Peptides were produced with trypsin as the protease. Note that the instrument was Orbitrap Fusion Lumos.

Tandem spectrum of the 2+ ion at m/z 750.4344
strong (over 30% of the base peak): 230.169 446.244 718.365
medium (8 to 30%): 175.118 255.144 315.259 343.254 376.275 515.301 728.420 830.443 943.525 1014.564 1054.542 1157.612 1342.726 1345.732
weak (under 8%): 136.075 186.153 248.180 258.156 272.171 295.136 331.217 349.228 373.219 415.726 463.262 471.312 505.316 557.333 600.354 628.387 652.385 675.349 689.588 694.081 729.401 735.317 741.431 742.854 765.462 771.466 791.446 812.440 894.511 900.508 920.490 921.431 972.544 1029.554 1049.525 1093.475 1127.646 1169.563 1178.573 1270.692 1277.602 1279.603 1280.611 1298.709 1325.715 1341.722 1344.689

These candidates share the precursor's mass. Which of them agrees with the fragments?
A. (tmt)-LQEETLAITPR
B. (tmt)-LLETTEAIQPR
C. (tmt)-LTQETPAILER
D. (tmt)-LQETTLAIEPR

(tmt)-LQEETLAITPR, choice A. Tally of matched b and y ions: 16 for A, 4 for B, 3 for C and 8 for D.

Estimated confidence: confident, 99%
Labelled peaks:
| m/z | ion |
|---|---|
| 175.12 | y1 |
| 272.17 | y2 |
| 373.22 | y3 |
| 557.33 | y5 |
| 771.47 | y7 |
| 900.51 | y8 |
| 1029.55 | y9 |
| 1157.61 | y10 |
| 343.25 | b1 |
| 471.31 | b2 |
| 600.35 | b3 |
| 729.40 | b4 |
| 830.44 | b5 |
| 943.53 | b6 |
| 1014.56 | b7 |
| 1127.65 | b8 |
| 255.14 | y2-17 |
| 812.44 | b5-18 |
| 315.26 | a1 |
| 741.43 | precursor-18(2+) |
| 230.17 | whole tag |